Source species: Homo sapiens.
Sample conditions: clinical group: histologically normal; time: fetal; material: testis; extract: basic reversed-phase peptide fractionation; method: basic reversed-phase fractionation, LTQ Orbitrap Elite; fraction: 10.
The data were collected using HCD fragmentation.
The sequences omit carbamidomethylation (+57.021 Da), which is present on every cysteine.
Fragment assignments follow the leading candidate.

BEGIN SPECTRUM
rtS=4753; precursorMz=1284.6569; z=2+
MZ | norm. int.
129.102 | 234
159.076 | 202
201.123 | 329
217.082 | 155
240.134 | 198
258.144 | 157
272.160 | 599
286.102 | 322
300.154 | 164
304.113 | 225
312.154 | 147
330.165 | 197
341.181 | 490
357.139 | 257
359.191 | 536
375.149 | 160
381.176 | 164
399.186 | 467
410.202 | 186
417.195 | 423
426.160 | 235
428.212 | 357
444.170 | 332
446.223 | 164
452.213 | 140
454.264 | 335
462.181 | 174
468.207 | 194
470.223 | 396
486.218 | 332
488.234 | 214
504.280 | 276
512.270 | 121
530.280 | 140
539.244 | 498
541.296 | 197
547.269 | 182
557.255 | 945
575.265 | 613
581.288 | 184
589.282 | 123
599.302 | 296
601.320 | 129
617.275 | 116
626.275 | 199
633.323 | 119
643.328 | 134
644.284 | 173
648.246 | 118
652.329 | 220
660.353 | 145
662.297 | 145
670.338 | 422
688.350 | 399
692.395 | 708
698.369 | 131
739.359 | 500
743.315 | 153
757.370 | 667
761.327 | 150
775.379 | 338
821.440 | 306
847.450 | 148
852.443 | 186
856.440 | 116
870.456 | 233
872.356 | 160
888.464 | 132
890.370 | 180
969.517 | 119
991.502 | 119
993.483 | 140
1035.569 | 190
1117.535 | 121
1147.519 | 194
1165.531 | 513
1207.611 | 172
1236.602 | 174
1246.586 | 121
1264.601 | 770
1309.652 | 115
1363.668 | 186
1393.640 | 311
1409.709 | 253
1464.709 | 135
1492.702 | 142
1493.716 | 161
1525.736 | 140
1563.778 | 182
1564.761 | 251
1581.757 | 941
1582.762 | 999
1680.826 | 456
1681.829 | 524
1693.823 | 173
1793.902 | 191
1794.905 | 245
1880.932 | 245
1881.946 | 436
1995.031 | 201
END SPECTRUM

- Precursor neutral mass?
  The expression (m/z − 1.00728) × 2 evaluates to 2567.299 Da.

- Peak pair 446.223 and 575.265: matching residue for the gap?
  The residue matching the gap of 129.042 is glutamate (E), residue mass 129.043.

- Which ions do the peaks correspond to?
  692.40 -> y6 | 821.44 -> y7 | 1035.57 -> y9 | 1207.61 -> y11 | 1409.71 -> y13 | 1581.76 -> y15 | 1680.83 -> y16 | 1793.90 -> y17 | 1880.93 -> y18 | 159.08 -> b2 | 272.16 -> b3 | 359.19 -> b4 | 446.22 -> b5 | 575.27 -> b6 | 688.35 -> b7 | 775.38 -> b8 | 888.46 -> b9 | 300.15 -> y3-H2O | 341.18 -> b4-H2O | 428.21 -> b5-H2O | 557.26 -> b6-H2O | 670.34 -> b7-H2O | 757.37 -> b8-H2O | 870.46 -> b9-H2O | 969.52 -> b10-H2O | 547.27 -> a6 | 660.35 -> a7 | 286.10 -> internal-SSE-H2O | 304.11 -> internal-SSE | 312.15 -> internal-SEL-H2O | 330.17 -> internal-SEL | 375.15 -> internal-GDTT | 417.20 -> internal-LSSE | 504.28 -> internal-EKFV | 1582.76 -> y15 M+1 | 1681.83 -> y16 M+1 | 1794.91 -> y17 M+1 | 1881.95 -> y18 M+1

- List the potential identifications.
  {"SALSSELSLVGDTTGDTLEKFVEGL": "90%"}

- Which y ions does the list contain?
  y6, y7, y9, y11, y13, y15, y16, y17 and y18.

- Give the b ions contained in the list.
  b2, b3, b4, b5, b6, b7, b8 and b9.